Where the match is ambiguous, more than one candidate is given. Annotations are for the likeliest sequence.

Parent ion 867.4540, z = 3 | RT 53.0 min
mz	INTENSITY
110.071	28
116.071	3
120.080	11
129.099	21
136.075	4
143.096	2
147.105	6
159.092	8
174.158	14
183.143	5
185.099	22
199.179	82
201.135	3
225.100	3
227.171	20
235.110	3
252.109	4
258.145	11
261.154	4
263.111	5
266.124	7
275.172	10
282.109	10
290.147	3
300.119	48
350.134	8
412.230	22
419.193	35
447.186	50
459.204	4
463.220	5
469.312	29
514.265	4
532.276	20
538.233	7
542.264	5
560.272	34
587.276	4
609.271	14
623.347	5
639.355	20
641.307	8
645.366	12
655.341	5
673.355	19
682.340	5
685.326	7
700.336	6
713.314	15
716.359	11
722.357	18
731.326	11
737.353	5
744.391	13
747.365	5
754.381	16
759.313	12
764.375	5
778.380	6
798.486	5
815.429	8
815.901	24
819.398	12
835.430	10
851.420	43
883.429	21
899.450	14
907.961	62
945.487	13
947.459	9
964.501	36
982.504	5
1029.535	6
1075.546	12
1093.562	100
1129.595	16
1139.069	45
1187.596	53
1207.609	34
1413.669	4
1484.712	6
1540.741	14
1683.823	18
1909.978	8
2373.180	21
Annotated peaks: y2 +QK (275.172), y3 +H (412.230), y5 +NL (639.355), y6 +D (754.381), y7 +E (883.429), y9 +PI (1093.562), y10 +N (1207.609), y12++ +SH (716.359), y14++ +AQ (815.901), y15++ +A (851.420), y16++ +L (907.961), y17++ +I (964.501), y20++ +SDF (1139.069), y21++ +P (1187.596), b6 (673.355), y2-NH3 (258.145), y6-NH3 (737.353), y9-H2O (1075.546), y15-H2O (1683.823), y16-NH3++ (899.450), y17-H2O (1909.978), b6-H2O (655.341), a2 (199.179), int. SH (225.100), int. HN (252.109), int. HQ (266.124), int. PSD-H2O (282.109), int. PSD (300.119), int. SDF (350.134), int. PSDF (447.186), int. SDFI (463.220), int. PSDFI (560.272), int. PIEDNL (682.340), Imm-H (110.071), Imm-F (120.080)
Best match: LIPSDFILAAQSHNPIEDNLHQK
P(correct): 0.99
Mods: none
Calculated monoisotopic mass: 2599.3395 Da
Precursor error: +0.3 ppm
Cleavages seen: 14 of 22
Precursor neutral mass: 2599.340 Da
Residues whose order the peaks leave open: S4-F6, A10-Q11, S12-H13, P15-I16, N19-L20, Q22-K23

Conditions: Cleavage enzyme: trypsin.